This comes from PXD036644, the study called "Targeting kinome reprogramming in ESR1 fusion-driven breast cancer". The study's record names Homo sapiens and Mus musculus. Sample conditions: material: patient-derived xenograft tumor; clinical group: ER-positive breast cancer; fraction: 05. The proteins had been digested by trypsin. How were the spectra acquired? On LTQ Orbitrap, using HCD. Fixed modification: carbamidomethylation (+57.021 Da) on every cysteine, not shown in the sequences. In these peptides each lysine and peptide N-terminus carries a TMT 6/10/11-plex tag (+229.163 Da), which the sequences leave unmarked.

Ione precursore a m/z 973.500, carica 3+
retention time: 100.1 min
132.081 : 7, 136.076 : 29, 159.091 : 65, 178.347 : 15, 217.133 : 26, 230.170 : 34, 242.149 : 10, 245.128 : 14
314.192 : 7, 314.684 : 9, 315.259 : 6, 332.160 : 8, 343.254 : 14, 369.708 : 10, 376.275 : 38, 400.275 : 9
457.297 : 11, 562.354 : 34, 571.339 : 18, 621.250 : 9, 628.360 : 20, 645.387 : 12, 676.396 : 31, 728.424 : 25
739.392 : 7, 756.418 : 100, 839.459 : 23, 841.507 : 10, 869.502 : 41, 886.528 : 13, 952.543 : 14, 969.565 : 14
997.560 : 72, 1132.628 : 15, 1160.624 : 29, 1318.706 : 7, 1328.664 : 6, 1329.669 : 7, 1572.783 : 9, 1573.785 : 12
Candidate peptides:
1) LGGNGQLQYWPFSSSDLYNWK (high, 99%)
Mods: only the fixed ones | Theoretical neutral mass: 2917.4805 Da | Share of listed intensity explained: 91% | Bond coverage: 16 of 20 | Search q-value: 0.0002 | Neutral mass: 2917.478 Da | Stretches of unproven order: P11-F12, S13-D16
Peak assignments:
132.081 : 7 "?", 136.076 : 29 "imm Y", 159.091 : 65 "imm W", 178.347 : 15 "?", 217.133 : 26 "internal PF-CO", 230.170 : 34 "cleaved tag", 242.149 : 10 "internal QL", 245.128 : 14 "internal PF"
314.192 : 7 "?", 314.684 : 9 "?", 315.259 : 6 "a1", 332.160 : 8 "internal PFS", 343.254 : 14 "b1", 369.708 : 10 "?", 376.275 : 38 "y1", 400.275 : 9 "b2"
457.297 : 11 "b3", 562.354 : 34 "y2", 571.339 : 18 "b4", 621.250 : 9 "internal PFSSSD", 628.360 : 20 "b5", 645.387 : 12 "?", 676.396 : 31 "y3", 728.424 : 25 "a6"
739.392 : 7 "b6-NH3", 756.418 : 100 "b6", 839.459 : 23 "y4", 841.507 : 10 "a7", 869.502 : 41 "b7", 886.528 : 13 "?", 952.543 : 14 "y5", 969.565 : 14 "a8"
997.560 : 72 "b8", 1132.628 : 15 "a9", 1160.624 : 29 "b9", 1318.706 : 7 "?", 1328.664 : 6 "y9", 1329.669 : 7 "b10-NH3", 1572.783 : 9 "y11", 1573.785 : 12 "b12-NH3"